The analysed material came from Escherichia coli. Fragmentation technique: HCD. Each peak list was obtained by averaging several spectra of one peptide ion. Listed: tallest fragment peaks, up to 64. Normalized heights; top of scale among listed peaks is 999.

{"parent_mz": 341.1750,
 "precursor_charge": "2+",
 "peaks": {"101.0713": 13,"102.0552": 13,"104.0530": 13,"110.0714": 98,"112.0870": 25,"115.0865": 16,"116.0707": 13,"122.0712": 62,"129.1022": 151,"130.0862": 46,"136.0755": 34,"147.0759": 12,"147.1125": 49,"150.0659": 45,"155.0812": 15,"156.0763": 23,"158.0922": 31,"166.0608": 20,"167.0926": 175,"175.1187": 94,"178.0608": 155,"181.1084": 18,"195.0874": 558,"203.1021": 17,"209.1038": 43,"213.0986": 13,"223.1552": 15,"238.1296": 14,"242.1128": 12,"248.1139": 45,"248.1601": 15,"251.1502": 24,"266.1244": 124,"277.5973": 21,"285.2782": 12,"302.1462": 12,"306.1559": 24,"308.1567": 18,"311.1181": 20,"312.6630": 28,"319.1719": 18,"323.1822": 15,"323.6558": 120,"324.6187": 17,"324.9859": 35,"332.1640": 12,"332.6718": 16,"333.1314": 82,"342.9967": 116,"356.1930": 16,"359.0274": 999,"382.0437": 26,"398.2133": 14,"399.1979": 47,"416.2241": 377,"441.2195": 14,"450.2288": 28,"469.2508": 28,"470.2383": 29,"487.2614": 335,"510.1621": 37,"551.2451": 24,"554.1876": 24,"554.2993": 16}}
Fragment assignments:
110.0714 immonium H
112.0870 immonium R-NH3
155.0812 internal PG
158.0922 y1-NH3
167.0926 a2
175.1187 y1
181.1084 internal HA-CO
195.0874 b2
209.1038 internal HA
238.1296 a3
242.1128 internal PGS
248.1139 b3-H2O
266.1244 b3
302.1462 y3-NH3
306.1559 internal HAP
312.6630 y6++
319.1719 y3
398.2133 y4-H2O
399.1979 y4-NH3
416.2241 y4
469.2508 y5-H2O
470.2383 y5-NH3
487.2614 y5
Top candidate: GHAPGSR
Chance of being right: 0.99
Elemental formula: C27H44N12O9 | Bond coverage: 5 of 6 | Protein match: Der GTPase-activating protein YihI (yihI, P0A8H6) | Organism: Escherichia coli